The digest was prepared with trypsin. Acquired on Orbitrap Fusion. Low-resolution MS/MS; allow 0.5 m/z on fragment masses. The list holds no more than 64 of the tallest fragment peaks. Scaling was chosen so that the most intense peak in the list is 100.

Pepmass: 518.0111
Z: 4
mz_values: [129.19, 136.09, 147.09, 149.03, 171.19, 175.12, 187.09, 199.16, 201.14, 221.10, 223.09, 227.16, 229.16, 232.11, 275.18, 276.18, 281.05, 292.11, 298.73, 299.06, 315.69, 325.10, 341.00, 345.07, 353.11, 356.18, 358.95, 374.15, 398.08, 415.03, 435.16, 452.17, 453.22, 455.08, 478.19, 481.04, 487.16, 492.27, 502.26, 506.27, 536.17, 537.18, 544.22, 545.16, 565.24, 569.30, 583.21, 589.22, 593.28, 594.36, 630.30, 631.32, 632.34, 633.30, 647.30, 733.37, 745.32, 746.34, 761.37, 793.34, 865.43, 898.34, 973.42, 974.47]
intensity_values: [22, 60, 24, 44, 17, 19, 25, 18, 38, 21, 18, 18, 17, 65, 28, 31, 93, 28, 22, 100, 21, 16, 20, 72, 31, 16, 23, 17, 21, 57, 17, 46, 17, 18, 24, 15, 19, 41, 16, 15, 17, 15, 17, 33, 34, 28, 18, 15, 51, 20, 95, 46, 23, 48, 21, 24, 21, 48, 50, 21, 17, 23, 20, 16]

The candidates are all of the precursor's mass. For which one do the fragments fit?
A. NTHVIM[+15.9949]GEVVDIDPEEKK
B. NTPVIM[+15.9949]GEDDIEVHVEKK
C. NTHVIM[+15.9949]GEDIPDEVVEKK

A
The matched b and y ions number 15 for A, 5 for B and 10 for C.

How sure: secure, 99%
Identified fragments:
| m/z | ion |
|---|---|
| 147.09 | y_1 |
| 275.18 | y_2 |
| 315.69 | y_5^2+ |
| 325.10 | a_3 |
| 353.11 | b_3 |
| 435.16 | b_4-NH3 |
| 452.17 | b_4 |
| 453.22 | b_4 M+1 |
| 487.16 | y_8^2+ |
| 565.24 | b_5 |
| 630.30 | y_5 |
| 631.32 | y_5 M+1 |
| 745.32 | y_6 |
| 898.34 | b_8 |
| 973.42 | y_8 |